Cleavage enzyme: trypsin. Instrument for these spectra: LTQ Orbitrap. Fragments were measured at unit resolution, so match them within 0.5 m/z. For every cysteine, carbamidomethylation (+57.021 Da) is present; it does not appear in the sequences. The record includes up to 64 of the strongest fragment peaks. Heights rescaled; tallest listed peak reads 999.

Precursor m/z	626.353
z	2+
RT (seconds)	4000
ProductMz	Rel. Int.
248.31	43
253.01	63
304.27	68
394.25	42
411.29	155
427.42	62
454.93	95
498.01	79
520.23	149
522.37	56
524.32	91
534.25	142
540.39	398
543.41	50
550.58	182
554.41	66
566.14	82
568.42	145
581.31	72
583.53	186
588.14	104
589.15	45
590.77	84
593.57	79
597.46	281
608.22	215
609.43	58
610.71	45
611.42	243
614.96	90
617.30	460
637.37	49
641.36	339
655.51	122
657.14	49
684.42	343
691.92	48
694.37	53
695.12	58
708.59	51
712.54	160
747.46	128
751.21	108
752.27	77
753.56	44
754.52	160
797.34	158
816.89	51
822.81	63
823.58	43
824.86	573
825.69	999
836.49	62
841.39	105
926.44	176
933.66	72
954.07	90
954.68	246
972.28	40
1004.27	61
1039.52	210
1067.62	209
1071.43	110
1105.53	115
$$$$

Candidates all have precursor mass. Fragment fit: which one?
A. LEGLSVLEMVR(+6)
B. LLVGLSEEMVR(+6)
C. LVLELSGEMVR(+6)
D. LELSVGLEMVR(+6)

C; LVLELSGEMVR(+6). Number of matched b and y ions: 7 for A, 8 for B, 15 for C and 6 for D.

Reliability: almost certain
Peak labels: 394.25 (y3-17), 411.29 (y3), 427.42 (a4), 522.37 (y4-18), 540.39 (y4), 568.42 (b5), 597.46 (y5), 617.30 (precursor-18(2+)), 637.37 (b6-18), 655.51 (b6), 684.42 (y6), 694.37 (b7-18), 712.54 (b7), 797.34 (y7), 841.39 (b8), 926.44 (y8), 954.68 (b9-18), 1039.52 (y9)